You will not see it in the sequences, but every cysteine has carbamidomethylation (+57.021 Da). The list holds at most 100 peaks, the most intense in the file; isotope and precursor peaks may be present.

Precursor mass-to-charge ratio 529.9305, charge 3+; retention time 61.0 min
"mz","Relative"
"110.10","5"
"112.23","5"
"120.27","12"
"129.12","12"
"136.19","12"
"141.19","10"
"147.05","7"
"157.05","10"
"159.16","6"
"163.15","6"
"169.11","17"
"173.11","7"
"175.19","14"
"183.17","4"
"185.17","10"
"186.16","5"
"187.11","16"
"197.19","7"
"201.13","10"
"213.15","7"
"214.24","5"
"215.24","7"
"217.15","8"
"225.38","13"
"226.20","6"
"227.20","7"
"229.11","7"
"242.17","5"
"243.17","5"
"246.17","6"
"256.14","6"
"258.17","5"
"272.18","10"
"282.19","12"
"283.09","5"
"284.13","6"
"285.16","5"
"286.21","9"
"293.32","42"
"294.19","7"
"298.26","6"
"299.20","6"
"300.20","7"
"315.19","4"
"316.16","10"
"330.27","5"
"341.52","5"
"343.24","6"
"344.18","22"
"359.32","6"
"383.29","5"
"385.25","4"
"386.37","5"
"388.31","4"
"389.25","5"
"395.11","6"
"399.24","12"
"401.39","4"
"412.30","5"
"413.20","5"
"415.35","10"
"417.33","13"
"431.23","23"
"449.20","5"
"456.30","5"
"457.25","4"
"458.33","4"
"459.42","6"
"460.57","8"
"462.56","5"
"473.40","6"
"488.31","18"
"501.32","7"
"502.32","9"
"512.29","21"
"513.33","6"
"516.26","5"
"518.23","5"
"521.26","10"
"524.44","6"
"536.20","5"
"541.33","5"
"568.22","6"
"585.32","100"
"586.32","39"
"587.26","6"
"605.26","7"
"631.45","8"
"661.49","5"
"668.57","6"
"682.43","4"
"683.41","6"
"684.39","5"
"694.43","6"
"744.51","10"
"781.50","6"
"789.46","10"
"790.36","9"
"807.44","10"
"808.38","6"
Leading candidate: TGIAFDDSPVPAQNR
Confidence: almost certain
PTMs: none; Chemical formula: C68H106N20O24; Calculated monoisotopic mass: 1586.7689 Da; Mass error: +0.5 ppm; Bonds covered: 9 of 14; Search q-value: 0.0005; Order not shown by the fragments: T1-G2, F5-D6, D7-S8, P9-V10, Q13-N14
Explained peaks: 120.27: imm(F), 141.19: b2-H2O, 159.16: b2, 175.19: y1, 272.18: b3, 293.32: y5++, 343.24: b4, 399.24: y3-H2O, 417.33: y3, 488.31: y4, 502.32: b10++, 585.32: y5, 605.26: b6, 781.50: y7, 807.44: b8, 808.38: b8 13C

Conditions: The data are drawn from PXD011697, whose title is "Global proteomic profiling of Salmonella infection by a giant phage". Organism(s): Salmonella phage SPN3US. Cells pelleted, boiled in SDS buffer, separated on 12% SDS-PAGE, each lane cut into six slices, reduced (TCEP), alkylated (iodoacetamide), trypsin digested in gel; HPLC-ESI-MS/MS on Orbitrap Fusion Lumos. The sample: material: cells; medium: M9CA medium with glucose. Digested with trypsin. What were the spectra measured on? Orbitrap Fusion Lumos. The fragment scans are low resolution (about ±0.5 m/z).